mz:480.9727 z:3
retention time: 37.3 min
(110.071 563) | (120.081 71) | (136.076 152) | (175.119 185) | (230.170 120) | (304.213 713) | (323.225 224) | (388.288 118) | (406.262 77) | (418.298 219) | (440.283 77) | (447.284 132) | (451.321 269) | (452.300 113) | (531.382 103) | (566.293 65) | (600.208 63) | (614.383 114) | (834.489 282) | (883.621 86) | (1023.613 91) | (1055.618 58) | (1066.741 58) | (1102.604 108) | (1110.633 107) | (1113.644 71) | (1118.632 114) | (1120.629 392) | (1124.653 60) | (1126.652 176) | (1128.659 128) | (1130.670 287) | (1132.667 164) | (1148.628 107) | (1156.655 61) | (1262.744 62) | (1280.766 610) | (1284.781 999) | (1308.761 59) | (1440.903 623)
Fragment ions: 304.213 is y2++ | 1440.903 is precursor | 834.489 is b5 | 418.298 is b1 | 175.119 is y1 | 531.382 is b2 | 1023.613 is y6
Candidate sequences:
  (tmtpro)-LITSDK(tmtpro)R, almost certain
Elemental formula: C51[13C]14H115N13[15N]4O18 | Matched intensity: 27% | Cleavages seen: 4 of 6 | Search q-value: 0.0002 | Protein: Succinate--CoA ligase [ADP-forming] subunit beta, mitochondrial (Sucla2, A0A8I6A1U8) | Location: 351-357 | Organism: Rattus norvegicus

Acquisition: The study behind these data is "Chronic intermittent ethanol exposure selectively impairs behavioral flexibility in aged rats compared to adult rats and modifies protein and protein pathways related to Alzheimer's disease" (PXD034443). Material from Rattus norvegicus was analysed. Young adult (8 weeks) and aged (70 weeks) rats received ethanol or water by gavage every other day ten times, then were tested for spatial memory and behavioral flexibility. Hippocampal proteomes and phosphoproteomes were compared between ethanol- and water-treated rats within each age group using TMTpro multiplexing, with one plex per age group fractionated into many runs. Recorded for this sample: material: hippocampus; time: young adult (8 weeks old at start); tmt mix: ethanol gavage and water gavage rats; fraction: 16. Protease used: trypsin. The peptides were measured on Q Exactive HF.